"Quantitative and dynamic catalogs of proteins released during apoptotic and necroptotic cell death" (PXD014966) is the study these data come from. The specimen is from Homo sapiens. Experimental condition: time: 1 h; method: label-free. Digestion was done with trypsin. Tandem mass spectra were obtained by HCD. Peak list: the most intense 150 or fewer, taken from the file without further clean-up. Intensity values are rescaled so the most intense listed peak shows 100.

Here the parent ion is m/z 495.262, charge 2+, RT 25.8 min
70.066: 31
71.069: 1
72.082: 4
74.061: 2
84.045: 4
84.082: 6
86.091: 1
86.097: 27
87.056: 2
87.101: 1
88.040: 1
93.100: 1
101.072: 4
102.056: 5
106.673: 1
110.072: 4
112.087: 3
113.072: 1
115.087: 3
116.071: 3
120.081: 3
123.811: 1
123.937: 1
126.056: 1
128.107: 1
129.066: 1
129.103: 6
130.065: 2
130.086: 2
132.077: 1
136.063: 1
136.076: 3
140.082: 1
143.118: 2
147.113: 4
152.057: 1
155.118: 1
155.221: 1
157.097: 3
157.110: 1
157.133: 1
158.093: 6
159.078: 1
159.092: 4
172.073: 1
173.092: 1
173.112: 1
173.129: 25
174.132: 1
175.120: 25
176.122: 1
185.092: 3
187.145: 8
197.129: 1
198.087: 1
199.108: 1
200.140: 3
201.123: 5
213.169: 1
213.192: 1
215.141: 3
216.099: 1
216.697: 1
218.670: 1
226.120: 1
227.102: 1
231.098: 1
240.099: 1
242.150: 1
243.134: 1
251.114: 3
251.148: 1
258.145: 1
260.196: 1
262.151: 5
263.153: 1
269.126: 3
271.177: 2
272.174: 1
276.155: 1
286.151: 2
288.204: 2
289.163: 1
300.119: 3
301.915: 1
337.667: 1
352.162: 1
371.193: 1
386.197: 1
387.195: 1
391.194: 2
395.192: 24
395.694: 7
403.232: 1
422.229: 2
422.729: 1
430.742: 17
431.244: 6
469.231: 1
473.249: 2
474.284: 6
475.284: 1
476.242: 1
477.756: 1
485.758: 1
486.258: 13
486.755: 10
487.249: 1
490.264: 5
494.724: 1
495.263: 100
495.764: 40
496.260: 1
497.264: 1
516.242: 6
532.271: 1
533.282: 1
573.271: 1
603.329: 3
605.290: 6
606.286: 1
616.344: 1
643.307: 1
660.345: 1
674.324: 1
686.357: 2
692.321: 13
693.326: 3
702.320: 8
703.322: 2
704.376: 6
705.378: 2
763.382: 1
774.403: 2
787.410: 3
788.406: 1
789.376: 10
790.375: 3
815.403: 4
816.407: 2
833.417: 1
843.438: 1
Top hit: ERTEWIR
Reliability: almost certain
Lower-ranked matches: none in contention
Molecular formula: C43H68N14O13
Matched intensity: 54%
Bond coverage: 6 of 6
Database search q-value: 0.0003
Protein: Pleckstrin (PLEK, P08567)
Location: 334-340
Organism: Homo sapiens
Observed mass: 988.509 Da
Residues the ladder does not order: none
Peaks accounted for:
74.061,imm T
84.045,imm E-H2O
86.097,imm L/I
87.101,imm L/I isotope
102.056,a_1
112.087,imm R-NH3
157.110,y_1-H2O
158.093,y_1-NH3
159.092,imm W
175.120,y_1
176.122,y_1 isotope
269.126,b_2-NH3
271.177,y_2-NH3
286.151,b_2
288.204,y_2
387.195,b_3
422.229,y_6-NH3(2+)
422.729,y_6-NH3(2+) isotope
430.742,y_6(2+)
431.244,y_6(2+) isotope
474.284,y_3
475.284,y_3 isotope
486.258,parent-H2O(2+)
486.755,parent-H2O(2+) isotope
495.263,parent(2+)
495.764,parent(2+) isotope
516.242,b_4
603.329,y_4
674.324,a_5
686.357,y_5-H2O
702.320,b_5
703.322,b_5 isotope
704.376,y_5
705.378,y_5 isotope
787.410,a_6
815.403,b_6
816.407,b_6 isotope
Probably mixed in: SLPSDVESR (2+), giving b_2 201.123, y_2 262.151, y_3 391.194, y_4 490.264, y_5 605.290, y_6 692.321, y_7 789.376